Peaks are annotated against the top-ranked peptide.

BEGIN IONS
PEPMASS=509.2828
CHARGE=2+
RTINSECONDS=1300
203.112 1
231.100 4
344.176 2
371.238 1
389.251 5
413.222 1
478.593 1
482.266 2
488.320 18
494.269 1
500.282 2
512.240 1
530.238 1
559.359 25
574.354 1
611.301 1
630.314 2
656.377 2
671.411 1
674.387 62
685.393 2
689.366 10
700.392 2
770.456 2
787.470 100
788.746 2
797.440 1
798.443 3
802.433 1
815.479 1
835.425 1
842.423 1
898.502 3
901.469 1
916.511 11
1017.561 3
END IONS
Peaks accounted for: 231.100 b2, 344.176 b3, 371.238 y3-H2O, 389.251 y3, 488.320 y4, 500.282 parent-H2O++, 512.240 b5-H2O, 530.238 b5, 559.359 y5, 611.301 b6-H2O, 656.377 y6-H2O, 674.387 y6, 770.456 y7-NH3, 787.470 y7, 898.502 y8-H2O, 916.511 y8, 1017.561 parent
ID: TELDAVITR
ID confidence: very strong, 99%
Mass error: +0.8 ppm; Explained intensity: 87%; Bond coverage: 6 of 8; Precursor neutral mass: 1016.551 Da

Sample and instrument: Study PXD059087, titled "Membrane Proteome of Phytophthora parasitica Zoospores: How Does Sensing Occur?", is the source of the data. Source species: Phytophthora nicotianae. Proteins were cut into peptides with trypsin. Instrument = timsTOF Pro.